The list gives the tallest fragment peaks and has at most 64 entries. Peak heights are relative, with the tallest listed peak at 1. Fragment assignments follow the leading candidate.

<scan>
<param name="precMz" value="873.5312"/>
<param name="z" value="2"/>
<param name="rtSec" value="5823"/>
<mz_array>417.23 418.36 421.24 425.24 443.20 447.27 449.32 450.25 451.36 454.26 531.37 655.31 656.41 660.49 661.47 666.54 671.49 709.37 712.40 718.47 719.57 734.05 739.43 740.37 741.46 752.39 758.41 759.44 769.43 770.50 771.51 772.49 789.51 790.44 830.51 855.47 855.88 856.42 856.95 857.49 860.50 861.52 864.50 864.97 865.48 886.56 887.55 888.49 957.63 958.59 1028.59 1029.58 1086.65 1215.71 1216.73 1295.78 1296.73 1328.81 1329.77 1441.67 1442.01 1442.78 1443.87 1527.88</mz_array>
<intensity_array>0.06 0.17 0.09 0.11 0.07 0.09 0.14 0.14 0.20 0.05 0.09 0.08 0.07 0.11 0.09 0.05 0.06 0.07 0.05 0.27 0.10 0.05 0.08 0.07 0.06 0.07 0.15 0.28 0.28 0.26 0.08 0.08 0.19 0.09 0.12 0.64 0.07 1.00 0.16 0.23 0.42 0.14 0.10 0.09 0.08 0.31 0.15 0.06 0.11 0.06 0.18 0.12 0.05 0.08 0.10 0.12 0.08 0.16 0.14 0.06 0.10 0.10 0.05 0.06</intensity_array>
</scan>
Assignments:
ion	m/z
b1	418.36
y1	451.36
b2	531.37
b3	660.49
y4	718.47
y4 13C	719.57
b4 or y5	789.51
b5	860.50
b5 13C	861.52
prec-H2O²⁺	864.50
y6	886.56
y6 13C	887.55
y7	957.63
y7 13C	958.59
b7	1028.59
b7 13C	1029.58
y8	1086.65
y9	1215.71
b10	1295.78
b10 13C	1296.73
y10	1328.81
y10 13C	1329.77
Top candidate: (itraq8)-IIEEAPAPGIK(itraq8) (prob. 99%)
Molecular formula: C66[13C]14H136N18[15N]2O22; Precursor error: -4.0 ppm; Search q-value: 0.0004; Protein: Methylcrotonoyl-CoA carboxylase subunit alpha, mitochondrial (MCCC1, Q96RQ3); Location: 285-295; Organism: Homo sapiens; Neutral mass: 1745.048 Da; Residues the ladder does not order: P6-A7, P8-I10

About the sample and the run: Taxon: Homo sapiens. Recorded for this sample: material: brain frontal lobe extract; clinical group: non-dementia postmortem; extract: streptavidin affinity capture eluate with biotinylated somatostatin peptide baits; mixed baits: SST28, SST14, SST14Δ7–10 control. The peptides result from digestion with trypsin. Fragmentation was carried out by CID, with Orbitrap Fusion ETD as the instrument. Fragment masses are of low resolution, good to about 0.5 m/z.